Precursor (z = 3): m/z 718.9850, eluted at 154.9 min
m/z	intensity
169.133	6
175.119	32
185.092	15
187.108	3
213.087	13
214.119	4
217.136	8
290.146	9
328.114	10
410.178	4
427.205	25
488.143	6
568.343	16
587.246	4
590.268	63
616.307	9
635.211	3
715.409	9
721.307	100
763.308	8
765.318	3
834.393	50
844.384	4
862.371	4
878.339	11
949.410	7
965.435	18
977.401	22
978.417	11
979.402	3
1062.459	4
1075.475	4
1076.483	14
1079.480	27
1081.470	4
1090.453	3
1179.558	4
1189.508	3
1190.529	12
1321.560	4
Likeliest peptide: DPDC[Carbamidomethyl]FKDVVNMLMYHDR - secure, 99%
Modified residues: carbamidomethylation on C4; Chemical formula: C92H139N25O29S3; Monoisotopic mass: 2153.9333 Da; Mass error: -0.0 ppm; Bonds covered: 15 of 16; Taxon: Mus musculus; Precursor neutral mass: 2153.933 Da; Residues whose order the peaks leave open: D1-P2
Fragment annotation: 175.119 [y1], 185.092 [a2], 213.087 [b2], 214.119 [internal VN], 290.146 [y2], 328.114 [b3], 410.178 [y3-NH3], 427.205 [y3], 488.143 [b4], 587.246 [b10-NH3^2], 590.268 [y4], 635.211 [b5], 721.307 [y5], 763.308 [b6], 834.393 [y6], 878.339 [b7], 949.410 [a8], 965.435 [y7], 977.401 [b8], 1062.459 [y8-NH3], 1076.483 [b9], 1079.480 [y8], 1321.560 [b11]

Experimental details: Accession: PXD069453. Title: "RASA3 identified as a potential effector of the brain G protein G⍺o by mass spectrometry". Sample from Mus musculus. The sample: material: whole brain lysate immunoprecipitate; treatment: anti-Gαo IP, GTPγS; dose: 100 µM nucleotide; extract: gel plug in-gel tryptic digest. Enzyme: trypsin. Tandem mass spectra were obtained on Q Exactive Plus.